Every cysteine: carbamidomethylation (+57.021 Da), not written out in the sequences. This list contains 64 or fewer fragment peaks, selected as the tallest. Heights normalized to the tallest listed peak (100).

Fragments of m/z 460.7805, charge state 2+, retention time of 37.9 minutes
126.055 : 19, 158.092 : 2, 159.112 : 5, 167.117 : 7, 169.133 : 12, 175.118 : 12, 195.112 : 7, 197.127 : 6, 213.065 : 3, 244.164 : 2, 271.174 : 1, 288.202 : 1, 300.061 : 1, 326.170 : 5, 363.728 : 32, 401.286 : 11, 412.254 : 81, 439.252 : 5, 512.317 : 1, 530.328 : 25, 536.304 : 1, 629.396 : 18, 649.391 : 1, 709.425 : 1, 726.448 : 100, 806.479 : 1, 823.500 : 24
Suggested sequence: PPPVELIR, 0.99
Mods: none; Molecular formula: C43H73N11O11; Theoretical neutral mass: 919.5491 Da; Source protein: Negative elongation factor C/D (NELFCD, Q8IXH7); Organism: Homo sapiens; Order not fixed by the main ion series: none
Ion assignments:
126.055 : 19 unassigned, 158.092 : 2 y1-NH3, 159.112 : 5 unassigned, 167.117 : 7 a2, 169.133 : 12 int PV-CO, 175.118 : 12 y1, 195.112 : 7 b2, 197.127 : 6 int PV, 213.065 : 3 unassigned, 244.164 : 2 unassigned, 271.174 : 1 y2-NH3, 288.202 : 1 y2, 300.061 : 1 unassigned, 326.170 : 5 int PVE, 363.728 : 32 y6^2+, 401.286 : 11 y3, 412.254 : 81 y7^2+, 439.252 : 5 int PVEL, 512.317 : 1 y4-H2O, 530.328 : 25 y4, 536.304 : 1 int PPVEL, 629.396 : 18 y5, 649.391 : 1 int PPVELI, 709.425 : 1 y6-NH3, 726.448 : 100 y6, 806.479 : 1 y7-NH3, 823.500 : 24 y7

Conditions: Source species: Homo sapiens. Fragmentation type: HCD.